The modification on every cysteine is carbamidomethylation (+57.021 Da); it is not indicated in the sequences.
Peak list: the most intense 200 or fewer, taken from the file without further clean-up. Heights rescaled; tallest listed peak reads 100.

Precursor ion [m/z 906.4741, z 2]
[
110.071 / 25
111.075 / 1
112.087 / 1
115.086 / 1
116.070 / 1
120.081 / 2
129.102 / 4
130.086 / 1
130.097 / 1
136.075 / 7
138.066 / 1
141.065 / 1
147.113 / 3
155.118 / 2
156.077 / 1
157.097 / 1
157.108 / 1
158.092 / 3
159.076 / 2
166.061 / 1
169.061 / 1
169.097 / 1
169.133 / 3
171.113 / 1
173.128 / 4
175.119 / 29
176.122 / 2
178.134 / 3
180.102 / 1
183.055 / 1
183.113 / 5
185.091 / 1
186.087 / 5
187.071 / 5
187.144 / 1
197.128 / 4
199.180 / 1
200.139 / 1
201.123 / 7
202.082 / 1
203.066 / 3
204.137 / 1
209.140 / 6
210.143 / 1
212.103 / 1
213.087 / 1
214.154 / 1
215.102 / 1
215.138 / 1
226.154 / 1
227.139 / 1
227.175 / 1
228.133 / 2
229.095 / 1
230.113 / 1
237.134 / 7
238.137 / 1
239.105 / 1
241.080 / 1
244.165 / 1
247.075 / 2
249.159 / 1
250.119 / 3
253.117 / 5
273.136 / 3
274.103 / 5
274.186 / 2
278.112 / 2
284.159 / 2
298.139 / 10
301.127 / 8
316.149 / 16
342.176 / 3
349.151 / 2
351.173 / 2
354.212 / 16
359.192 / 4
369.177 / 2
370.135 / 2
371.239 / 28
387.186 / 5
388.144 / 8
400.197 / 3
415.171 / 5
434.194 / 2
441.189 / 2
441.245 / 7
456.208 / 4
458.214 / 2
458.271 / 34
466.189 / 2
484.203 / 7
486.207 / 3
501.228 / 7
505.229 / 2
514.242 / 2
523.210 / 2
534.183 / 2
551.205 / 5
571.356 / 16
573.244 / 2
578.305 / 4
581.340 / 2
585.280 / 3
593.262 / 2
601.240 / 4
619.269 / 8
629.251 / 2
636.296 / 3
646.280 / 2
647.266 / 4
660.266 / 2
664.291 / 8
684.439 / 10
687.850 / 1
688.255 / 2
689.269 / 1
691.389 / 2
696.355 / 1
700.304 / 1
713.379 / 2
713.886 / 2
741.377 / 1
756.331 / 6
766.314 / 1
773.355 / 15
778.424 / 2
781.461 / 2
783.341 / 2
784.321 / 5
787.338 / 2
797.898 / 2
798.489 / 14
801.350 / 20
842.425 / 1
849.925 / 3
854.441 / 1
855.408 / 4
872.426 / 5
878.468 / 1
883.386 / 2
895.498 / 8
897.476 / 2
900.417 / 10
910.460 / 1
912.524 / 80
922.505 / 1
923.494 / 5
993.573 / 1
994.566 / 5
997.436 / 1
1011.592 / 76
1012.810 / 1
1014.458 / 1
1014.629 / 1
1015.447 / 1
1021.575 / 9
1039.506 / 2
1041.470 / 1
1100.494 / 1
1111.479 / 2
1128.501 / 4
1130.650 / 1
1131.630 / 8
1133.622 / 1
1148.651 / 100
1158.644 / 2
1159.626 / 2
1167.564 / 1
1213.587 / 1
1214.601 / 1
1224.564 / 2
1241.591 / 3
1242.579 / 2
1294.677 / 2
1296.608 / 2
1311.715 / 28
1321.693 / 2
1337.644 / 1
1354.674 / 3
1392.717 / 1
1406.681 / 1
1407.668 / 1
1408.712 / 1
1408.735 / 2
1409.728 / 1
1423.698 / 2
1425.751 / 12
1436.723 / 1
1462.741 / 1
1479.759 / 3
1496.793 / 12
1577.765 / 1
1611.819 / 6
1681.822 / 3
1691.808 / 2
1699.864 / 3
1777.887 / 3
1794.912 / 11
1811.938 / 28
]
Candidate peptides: {"LSDANYHVNNLLSPVR": 0.99}
PTMs: none | Formula: C79H126N24O25 | Cleavages seen: 15 of 15 | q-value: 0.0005 | Order not fixed by the main ion series: none
Ions assigned: 175.119 = y1, 274.186 = y2, 371.239 = y3, 458.271 = y4, 571.356 = y5, 684.439 = y6, 798.489 = y7, 912.524 = y8, 1011.592 = y9, 1148.651 = y10, 1311.715 = y11, 1425.751 = y12, 713.379 = y12^2+, 1496.793 = y13, 1611.819 = y14, 849.925 = y15^2+, 201.123 = b2, 316.149 = b3, 387.186 = b4, 501.228 = b5, 664.291 = b6, 801.350 = b7, 900.417 = b8, 1014.458 = b9, 1128.501 = b10, 1241.591 = b11, 1354.674 = b12, 157.108 = y1-H2O, 158.092 = y1-NH3, 354.212 = y3-NH3, 441.245 = y4-NH3, 781.461 = y7-NH3, 895.498 = y8-NH3, 993.573 = y9-H2O, 994.566 = y9-NH3, 1130.650 = y10-H2O, 1131.630 = y10-NH3, 1294.677 = y11-NH3, 1408.735 = y12-NH3, 1479.759 = y13-NH3, 797.898 = y14-NH3^2+, 1681.822 = y15-NH3, 183.113 = b2-H2O, 298.139 = b3-H2O, 369.177 = b4-H2O, 484.203 = b5-NH3, 646.280 = b6-H2O, 647.266 = b6-NH3, 783.341 = b7-H2O, 784.321 = b7-NH3, 883.386 = b8-NH3, 997.436 = b9-NH3, 1111.479 = b10-NH3, 1224.564 = b11-NH3, 1337.644 = b12-NH3, 1423.698 = b13-H2O, 173.128 = a2, 359.192 = a4, 636.296 = a6, 773.355 = a7, 872.426 = a8, 1213.587 = a11, 1811.938 = parent, 157.097 = int. SP-CO, 159.076 = int. DA-CO, 169.133 = int. PV-CO, 185.091 = int. SP, 186.087 = int. AN, 187.071 = int. DA, 197.128 = int. PV, 199.180 = int. LL-CO, 200.139 = int. NL-CO, 203.066 = int. SD, 209.140 = int. HV-CO, 227.175 = int. LL, 228.133 = int. NL, 229.095 = int. NN, 237.134 = int. HV, 250.119 = int. NY-CO, 273.136 = int. YH-CO, 274.103 = int. SDA, 278.112 = int. NY, 284.159 = int. SPV, 301.127 = int. YH, 342.176 = int. NNL, 349.151 = int. ANY, 388.144 = int. SDAN, 400.197 = int. YHV, 415.171 = int. NYH, 486.207 = int. ANYH, 514.242 = int. NYHV, 110.071 = imm. H, 112.087 = imm. R-NH3, 136.075 = imm. Y, 111.075 = imm. H isotope, 176.122 = y1 isotope, 210.143 = int. HV-CO isotope, 238.137 = int. HV isotope, 713.886 = y12^2+ isotope, 1214.601 = a11 isotope, 1409.728 = y12-NH3 isotope

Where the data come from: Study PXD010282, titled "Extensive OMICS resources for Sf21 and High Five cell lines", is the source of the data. The study's record names Spodoptera frugiperda and Trichoplusia ni. Experimental condition: strain: Sf21; material: cells; extract: tryptic peptides, high pH reversed-phase prefractionated; method: MaxQuant Andromeda peak list, HCD FTMS. Protein cleavage by trypsin. Note that fragments of known charge are reported as if singly charged.